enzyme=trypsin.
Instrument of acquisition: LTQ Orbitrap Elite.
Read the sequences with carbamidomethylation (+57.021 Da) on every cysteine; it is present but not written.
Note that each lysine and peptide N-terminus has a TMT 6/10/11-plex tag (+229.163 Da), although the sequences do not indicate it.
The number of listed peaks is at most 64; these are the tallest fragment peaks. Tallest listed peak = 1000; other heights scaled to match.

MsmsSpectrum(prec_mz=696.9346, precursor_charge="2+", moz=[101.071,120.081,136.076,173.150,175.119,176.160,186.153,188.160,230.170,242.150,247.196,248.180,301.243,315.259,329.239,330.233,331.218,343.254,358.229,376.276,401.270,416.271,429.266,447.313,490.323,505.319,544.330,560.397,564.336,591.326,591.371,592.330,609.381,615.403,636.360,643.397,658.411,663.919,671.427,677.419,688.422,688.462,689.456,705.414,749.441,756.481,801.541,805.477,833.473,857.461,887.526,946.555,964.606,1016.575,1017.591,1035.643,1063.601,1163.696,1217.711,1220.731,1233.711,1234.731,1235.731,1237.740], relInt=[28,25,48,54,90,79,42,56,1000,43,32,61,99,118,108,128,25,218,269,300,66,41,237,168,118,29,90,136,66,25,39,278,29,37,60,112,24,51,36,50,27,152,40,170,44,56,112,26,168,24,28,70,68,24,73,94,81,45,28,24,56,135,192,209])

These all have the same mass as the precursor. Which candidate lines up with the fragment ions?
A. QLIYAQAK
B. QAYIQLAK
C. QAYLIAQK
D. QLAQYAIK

QAYIQLAK, choice B. Matched b and y ions per candidate: 6 for A, 15 for B, 11 for C and 6 for D.

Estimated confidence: 99%
Ions assigned:
* 376.28 = y1 +K
* 447.31 = y2 +A
* 560.40 = y3 +L
* 688.46 = y4 +Q
* 801.54 = y5 +I
* 401.27 = y5(2+)
* 964.61 = y6 +Y
* 1035.64 = y7 +A
* 358.23 = b1 +Q
* 429.27 = b2 +A
* 592.33 = b3 +Y
* 705.41 = b4 +I
* 833.47 = b5 +Q
* 946.56 = b6 +L
* 1017.59 = b7 +A
* 671.43 = y4-17
* 330.23 = a1
* 564.34 = a3
* 677.42 = a4
* 805.48 = a5
* 688.42 = p-17(2+)
* 242.15 = int. IQ
* 101.07 = imm Q
* 136.08 = imm Y
* 230.17 = tag ion